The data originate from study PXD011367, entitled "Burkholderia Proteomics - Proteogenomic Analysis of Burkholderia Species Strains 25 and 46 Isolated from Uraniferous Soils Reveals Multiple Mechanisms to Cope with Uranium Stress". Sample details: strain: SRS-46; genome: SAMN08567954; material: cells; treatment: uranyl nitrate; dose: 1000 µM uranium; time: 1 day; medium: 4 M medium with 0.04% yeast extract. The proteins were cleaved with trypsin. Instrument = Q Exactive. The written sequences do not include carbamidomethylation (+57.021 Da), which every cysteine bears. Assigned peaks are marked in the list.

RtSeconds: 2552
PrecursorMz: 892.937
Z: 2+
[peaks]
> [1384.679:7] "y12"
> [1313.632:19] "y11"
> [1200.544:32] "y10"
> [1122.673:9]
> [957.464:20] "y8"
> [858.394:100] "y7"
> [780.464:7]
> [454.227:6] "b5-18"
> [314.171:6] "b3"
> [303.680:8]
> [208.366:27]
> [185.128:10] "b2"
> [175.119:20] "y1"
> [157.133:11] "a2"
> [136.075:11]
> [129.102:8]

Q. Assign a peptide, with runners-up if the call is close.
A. {"AIESALDQVPNLDEDR": "confident"}